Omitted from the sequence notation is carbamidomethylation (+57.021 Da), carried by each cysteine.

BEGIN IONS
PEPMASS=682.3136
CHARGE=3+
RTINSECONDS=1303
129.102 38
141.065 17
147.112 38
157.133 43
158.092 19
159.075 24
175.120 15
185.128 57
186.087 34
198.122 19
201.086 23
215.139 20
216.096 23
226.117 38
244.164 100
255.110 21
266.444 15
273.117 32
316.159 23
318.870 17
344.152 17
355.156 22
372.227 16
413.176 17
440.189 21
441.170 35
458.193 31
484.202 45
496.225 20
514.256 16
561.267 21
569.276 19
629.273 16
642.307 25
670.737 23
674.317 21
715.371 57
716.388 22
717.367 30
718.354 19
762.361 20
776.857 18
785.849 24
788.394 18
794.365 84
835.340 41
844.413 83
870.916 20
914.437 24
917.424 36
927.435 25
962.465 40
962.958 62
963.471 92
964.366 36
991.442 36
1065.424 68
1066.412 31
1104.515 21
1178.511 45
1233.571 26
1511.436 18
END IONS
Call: GTNANPQEELM[+15.9949]ETNQQPK - 99%
Modified residues: oxidation on M11; Chemical formula: C82H133N25O34S; Precursor error: +1.1 ppm; Protein's organism: Caenorhabditis elegans; Measured neutral mass: 2043.919 Da
Assignments:
* 244.16 = y2
* 794.37 = y13^2
* 844.41 = y7
* 715.37 = y6
* 484.20 = internal PQEE
* 129.10 = y1-H2O
* 147.11 = y1
* 991.44 = y8
* 441.17 = b5-NH3
* 273.12 = b3
* 458.19 = b5
* 1233.57 = y10
* 159.08 = b2
* 785.85 = y13-NH3^2
* 316.16 = a4
* 355.16 = internal PQE
* 440.19 = b5-H2O
* 255.11 = b3-H2O
* 1104.52 = y9
* 762.36 = y13-CH4SO^2
* 496.23 = y8^2
* 344.15 = b4
* 141.07 = b2-H2O
* 372.23 = y3

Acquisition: The sample was taken from Caenorhabditis elegans. Experimental condition: material: embryos; treatment: heat stress (26 °C); extract: GFP-Trap immunoprecipitation. Proteins were proteolysed with trypsin. MS instrument: Orbitrap Exploris 480 | fragmentation: HCD.